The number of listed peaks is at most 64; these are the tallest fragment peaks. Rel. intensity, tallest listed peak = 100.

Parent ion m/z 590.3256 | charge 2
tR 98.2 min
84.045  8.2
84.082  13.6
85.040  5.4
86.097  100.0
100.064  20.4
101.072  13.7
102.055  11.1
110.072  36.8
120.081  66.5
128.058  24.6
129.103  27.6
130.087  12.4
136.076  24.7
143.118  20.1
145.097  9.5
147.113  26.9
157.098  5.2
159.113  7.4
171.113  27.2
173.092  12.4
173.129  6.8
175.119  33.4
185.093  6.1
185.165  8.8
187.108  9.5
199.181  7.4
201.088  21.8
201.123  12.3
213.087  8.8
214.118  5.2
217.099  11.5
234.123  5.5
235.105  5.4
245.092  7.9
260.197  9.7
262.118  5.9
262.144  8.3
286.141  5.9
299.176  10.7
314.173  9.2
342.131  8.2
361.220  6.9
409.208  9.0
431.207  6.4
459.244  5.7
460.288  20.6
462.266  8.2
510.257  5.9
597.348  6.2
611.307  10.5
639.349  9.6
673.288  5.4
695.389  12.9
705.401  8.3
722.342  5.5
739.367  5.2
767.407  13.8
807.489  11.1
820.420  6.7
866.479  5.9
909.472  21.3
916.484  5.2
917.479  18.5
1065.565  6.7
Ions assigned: 175.119 -> y1+ +R; 639.349 -> y5+; 767.407 -> y6+ +Q; 866.479 -> y7+ +V; 201.088 -> b2+ +AE; 314.173 -> b3+ +L; 173.092 -> a2+; 84.045 -> imm. E-H2O; 86.097 -> imm. L/I; 101.072 -> imm. Q; 102.055 -> imm. E; 136.076 -> imm. Y
Sequence: AELVQYITSR
Chance of being right: 98%
Modified residues: none
Cleavages seen: 5 of 9
Measured neutral mass: 1178.637 Da
Residues whose order the peaks leave open: A1-E2, Y6-S9

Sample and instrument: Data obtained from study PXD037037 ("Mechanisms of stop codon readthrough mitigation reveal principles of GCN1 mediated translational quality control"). The study covers Caenorhabditis elegans and Homo sapiens. Proteins were subjected to digestion with trypsin. The spectra come from Q Exactive HF, and fragmentation was by HCD.